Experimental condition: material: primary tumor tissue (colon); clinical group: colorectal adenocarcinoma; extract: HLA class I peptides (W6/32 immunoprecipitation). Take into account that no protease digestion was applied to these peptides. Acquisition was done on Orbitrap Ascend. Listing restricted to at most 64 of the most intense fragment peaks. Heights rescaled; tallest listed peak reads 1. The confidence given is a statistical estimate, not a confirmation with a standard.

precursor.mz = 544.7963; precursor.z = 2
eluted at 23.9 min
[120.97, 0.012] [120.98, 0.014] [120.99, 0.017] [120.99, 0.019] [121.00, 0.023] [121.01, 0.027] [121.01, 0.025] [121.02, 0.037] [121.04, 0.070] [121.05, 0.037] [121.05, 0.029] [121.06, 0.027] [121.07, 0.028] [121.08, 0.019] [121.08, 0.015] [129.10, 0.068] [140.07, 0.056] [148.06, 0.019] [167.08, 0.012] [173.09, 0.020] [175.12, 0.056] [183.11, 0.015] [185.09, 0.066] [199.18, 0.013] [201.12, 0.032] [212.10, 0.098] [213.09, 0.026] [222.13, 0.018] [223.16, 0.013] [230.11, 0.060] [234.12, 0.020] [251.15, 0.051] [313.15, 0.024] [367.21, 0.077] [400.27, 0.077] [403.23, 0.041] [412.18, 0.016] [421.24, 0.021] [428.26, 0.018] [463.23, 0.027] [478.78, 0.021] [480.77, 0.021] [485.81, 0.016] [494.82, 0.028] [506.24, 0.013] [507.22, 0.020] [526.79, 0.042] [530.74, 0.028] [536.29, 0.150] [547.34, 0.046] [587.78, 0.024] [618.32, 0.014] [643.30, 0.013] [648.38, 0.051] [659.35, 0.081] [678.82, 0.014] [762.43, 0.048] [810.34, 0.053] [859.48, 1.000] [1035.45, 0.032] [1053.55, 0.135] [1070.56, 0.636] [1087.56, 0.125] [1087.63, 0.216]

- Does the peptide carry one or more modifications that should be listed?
  None to report.

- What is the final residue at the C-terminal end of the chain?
  Arginine, written R.

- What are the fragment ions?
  {"175.12": "y1 +R", "400.27": "y3 +PK", "547.34": "y4 +F", "648.38": "y5 +T", "762.43": "y6 +N", "859.48": "y7 +P", "480.77": "y8++ +T", "230.11": "b2 +QT", "421.24": "y7-H2O++", "212.10": "b2-H2O", "213.09": "b2-NH3", "536.29": "p-NH3++", "313.15": "int(TPN)"}

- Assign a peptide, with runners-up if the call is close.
  QTPNTFPKR (0.99)

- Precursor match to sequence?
  The computed m/z is 544.7960; the error is therefore +0.6 ppm.